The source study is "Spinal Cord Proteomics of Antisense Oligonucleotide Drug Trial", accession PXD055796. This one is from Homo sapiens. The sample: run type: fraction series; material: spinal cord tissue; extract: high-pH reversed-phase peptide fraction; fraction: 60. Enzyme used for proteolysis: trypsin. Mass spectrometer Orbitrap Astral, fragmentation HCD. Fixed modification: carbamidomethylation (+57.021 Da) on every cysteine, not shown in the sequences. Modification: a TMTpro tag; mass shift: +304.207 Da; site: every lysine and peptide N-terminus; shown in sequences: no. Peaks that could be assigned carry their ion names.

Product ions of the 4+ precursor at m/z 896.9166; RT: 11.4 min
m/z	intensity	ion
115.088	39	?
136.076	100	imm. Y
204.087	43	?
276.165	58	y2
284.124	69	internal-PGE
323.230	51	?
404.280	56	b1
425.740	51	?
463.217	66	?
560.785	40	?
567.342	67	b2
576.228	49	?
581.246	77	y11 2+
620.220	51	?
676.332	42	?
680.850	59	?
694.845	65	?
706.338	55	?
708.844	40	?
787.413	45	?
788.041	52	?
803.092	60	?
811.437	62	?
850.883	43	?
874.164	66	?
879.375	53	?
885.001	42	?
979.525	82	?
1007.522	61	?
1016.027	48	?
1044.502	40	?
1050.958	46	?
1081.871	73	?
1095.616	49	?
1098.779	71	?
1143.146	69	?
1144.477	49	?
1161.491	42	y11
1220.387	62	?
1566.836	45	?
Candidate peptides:
1) VYPGEQYTYM[+15.9949]LLATEEQSPGEGDGNCVTR | toss-up, 60%
Measured neutral mass: 3583.637 Da